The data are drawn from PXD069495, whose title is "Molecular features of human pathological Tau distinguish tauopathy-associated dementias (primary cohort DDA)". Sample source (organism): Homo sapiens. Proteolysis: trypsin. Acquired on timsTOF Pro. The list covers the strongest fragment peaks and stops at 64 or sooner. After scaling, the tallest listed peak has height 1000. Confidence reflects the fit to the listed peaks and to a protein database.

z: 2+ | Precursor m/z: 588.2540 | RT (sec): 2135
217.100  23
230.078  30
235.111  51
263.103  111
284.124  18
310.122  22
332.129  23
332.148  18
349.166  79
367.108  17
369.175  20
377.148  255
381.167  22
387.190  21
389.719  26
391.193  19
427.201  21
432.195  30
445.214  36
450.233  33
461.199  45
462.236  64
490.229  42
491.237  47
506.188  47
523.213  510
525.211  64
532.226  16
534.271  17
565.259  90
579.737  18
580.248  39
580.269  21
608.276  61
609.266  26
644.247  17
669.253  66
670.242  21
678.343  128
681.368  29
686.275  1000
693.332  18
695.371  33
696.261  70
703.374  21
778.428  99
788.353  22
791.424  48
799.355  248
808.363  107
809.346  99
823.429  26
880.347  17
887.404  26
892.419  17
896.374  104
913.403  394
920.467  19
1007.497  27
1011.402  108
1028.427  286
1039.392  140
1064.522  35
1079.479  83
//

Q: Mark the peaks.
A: y2+ +C(pam)R 349.166; y3+ +C(pam) 523.213; y4+ +Y 686.275; y5+ +L 799.355; y6+ +N 913.403; y7+ +D 1028.427; b2+ +FD 263.103; b3+ +N 377.148; b4+ +L 490.229; y3-NH3+ 506.188; y4-NH3+ 669.253; y6-NH3+ 896.374; y7-NH3+ 1011.402; a2+ 235.111; a4+ 462.236; p-NH3++ 579.737; internal DN 230.078

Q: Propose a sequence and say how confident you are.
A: {"FDNLYC(pam)C(pam)R": "firm, 99%"}

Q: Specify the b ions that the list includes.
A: b2, b3 and b4.

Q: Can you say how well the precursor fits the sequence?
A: Error in ppm: +3.0 (calculated m/z 588.2523).

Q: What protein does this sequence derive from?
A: S-adenosylhomocysteine hydrolase-like protein 1 (AHCYL1, O43865), residues 287 to 294; it is shared, with other genes numbering 1.

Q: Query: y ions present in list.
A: y2, y3, y4, y5, y6 and y7.